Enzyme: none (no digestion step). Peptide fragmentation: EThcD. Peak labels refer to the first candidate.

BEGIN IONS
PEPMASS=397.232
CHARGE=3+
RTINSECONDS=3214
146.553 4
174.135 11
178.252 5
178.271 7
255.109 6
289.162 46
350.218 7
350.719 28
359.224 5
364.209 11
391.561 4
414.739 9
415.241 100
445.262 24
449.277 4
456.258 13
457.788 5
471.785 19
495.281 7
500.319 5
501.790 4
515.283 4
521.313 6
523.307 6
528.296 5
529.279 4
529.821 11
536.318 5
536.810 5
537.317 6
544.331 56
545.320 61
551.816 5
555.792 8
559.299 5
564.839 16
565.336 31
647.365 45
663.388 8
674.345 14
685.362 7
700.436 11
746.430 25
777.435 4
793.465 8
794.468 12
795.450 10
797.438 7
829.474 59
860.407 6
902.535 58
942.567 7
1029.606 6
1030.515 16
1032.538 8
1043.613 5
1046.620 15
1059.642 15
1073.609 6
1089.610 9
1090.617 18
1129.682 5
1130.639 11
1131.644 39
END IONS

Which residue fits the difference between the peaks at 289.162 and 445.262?
A gap of 156.100 fits arginine (R), residue mass 156.101.

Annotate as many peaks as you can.
y5 at 663.388, z5 at 647.365, z6 +V at 746.430, z7 +R at 902.535, z8²⁺ +R at 529.821, b8²⁺ at 536.810, c2 +DR at 289.162, c3 +R at 445.262, c4 +V at 544.331, c5 +R at 700.436, c5²⁺ at 350.719, c6 +E at 829.474, c6²⁺ at 415.241, c7 +L at 942.567, c7²⁺ at 471.785, c8 +F at 1089.610, c8²⁺ at 545.320, z8+H at 1059.642, b2-NH3 at 255.109, b8-NH3²⁺ at 528.296, p-NH3³⁺ at 391.561

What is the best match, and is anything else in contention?
DRRVRELFV (confident, 99%)

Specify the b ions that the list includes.
b8.

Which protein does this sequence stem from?
GMP synthase [glutamine-hydrolyzing] (GMPS, P49915), residues 42 to 50.

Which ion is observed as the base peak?
Ion: c6²⁺. m/z: 415.241. Corresponds to the first 6 residues (DRRVRE), charge 2+.

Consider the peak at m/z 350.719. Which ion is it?
m/z 350.719 = c5²⁺; the first 5 residues (DRRVR), charge 2+.